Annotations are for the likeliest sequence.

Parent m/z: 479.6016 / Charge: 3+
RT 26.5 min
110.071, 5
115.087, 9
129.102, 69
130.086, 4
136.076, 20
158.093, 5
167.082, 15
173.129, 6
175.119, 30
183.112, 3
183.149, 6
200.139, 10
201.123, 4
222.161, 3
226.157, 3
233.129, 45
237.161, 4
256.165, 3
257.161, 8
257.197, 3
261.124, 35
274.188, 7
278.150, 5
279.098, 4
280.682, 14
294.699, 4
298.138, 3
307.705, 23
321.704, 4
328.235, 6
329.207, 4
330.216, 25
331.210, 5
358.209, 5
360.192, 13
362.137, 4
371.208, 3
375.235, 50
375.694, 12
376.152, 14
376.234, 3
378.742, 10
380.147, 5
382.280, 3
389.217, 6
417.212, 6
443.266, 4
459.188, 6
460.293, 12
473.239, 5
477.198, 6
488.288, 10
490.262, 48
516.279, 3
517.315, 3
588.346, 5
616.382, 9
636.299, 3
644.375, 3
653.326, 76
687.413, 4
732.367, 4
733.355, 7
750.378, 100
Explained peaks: y1 (175.119), y2 (274.188), y3 (375.235), y4 (490.262), y5 (653.326), y6 (750.378), y6++ (375.694), b2 (200.139), b3 (328.235), b5 (588.346), b6 (687.413), y1-NH3 (158.093), y2-NH3 (257.161), y3-NH3 (358.209), y4-NH3 (473.239), y5-NH3 (636.299), y6-H2O (732.367), y6-NH3 (733.355), b2-NH3 (183.112), internal TV-CO (173.129), internal TV (201.123), internal KP (226.157), internal PY-CO (233.129), internal KK (257.197), internal PY (261.124), internal YD (279.098), internal PYV (360.192), internal YDT-H2O (362.137), internal PYD (376.152), internal YDT (380.147), internal KPY (389.217), internal PYDT (477.198), internal KPYV (488.288), internal KKPY (517.315), Imm-Y (136.076)
Peptide call: AKKPYVPYDTVR 98%
Modifications: none; Formula: C67H105N17O18; Mass error: +0.4 ppm; Explained intensity: 68%; Cleavages seen: 9 of 11; Order not shown by the fragments: A1-K2, P4-Y5

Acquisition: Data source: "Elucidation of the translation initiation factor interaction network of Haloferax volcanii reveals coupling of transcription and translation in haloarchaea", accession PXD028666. In terms of species, the sample is from Haloferax volcanii. Experimental condition: material: cytoplasmic extract, nickel affinity eluate; extract: His6-tag co-affinity isolation, tryptic digest. Proteins were subjected to digestion with trypsin. Tandem mass spectra were obtained on LTQ Orbitrap Velos by means of HCD fragmentation.